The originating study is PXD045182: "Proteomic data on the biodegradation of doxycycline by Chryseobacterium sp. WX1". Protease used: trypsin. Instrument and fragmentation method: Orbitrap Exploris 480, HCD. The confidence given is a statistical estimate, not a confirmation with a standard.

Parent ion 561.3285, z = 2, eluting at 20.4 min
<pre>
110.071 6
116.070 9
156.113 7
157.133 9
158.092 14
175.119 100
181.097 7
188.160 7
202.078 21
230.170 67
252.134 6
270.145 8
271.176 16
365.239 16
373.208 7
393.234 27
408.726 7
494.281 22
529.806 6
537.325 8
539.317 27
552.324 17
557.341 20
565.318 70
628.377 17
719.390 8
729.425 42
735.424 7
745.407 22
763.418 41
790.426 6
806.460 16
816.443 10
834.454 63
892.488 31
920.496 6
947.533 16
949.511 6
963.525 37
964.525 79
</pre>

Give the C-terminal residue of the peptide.
Arginine, symbol R.

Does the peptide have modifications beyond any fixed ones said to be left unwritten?
Yes: a TMT 6/10/11-plex tag on the N-terminus.

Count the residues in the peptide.
Peptide length = 8 residues.

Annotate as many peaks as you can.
{"y1": 175.119, "y5": 557.341, "y6": 628.377, "y7": 729.425, "b1": 393.234, "b2": 494.281, "b3": 565.318, "b5": 763.418, "b6": 834.454, "b7": 947.533, "y1-NH3": 158.092, "y2-NH3": 271.176, "b5-H2O": 745.407, "b6-H2O": 816.443, "a1": 365.239, "a3": 537.325, "a5": 735.424, "a6": 806.460, "prec-H2O++": 552.324, "int. TAP-H2O": 252.134, "int. TAP": 270.145, "intact tag": 230.170}

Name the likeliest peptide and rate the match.
(tmt)-YTAPTAIR (confidence 99%)

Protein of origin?
Acetate--CoA ligase (acs, A0AAD0YT04, Chryseobacterium indologenes), residues 341 to 348 (shared; other genes: 3).

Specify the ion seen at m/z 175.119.
Ion: y1. m/z: 175.119. Corresponds to the last residue (R), charge 1+.

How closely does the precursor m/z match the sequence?
Theory gives m/z 561.3295; the error is then -1.7 ppm.

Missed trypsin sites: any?
No missed sites.